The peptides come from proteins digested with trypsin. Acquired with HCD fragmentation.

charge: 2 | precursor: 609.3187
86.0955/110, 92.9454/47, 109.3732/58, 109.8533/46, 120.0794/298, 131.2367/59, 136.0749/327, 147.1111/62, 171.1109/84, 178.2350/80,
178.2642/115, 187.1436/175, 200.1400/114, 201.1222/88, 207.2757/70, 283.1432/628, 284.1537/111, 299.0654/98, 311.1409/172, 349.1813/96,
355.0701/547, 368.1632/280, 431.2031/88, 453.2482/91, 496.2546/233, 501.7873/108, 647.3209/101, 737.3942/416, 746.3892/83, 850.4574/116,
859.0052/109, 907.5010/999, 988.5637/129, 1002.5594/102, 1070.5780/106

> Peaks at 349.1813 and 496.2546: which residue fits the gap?
The separation is 147.0733, consistent with phenylalanine (F) at residue mass 147.0684.

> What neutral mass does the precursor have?
A neutral mass of 1216.623 Da follows from (m/z − 1.00728) × 2.

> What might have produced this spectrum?
1. FYGLQLFSSR, 99%

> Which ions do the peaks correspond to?
349.1813 -> y3, 496.2546 -> y4, 737.3942 -> y6, 907.5010 -> y8, 1070.5780 -> y9, 311.1409 -> b2, 368.1632 -> b3, 283.1432 -> a2, 86.0955 -> immonium L/I, 120.0794 -> immonium F, 136.0749 -> immonium Y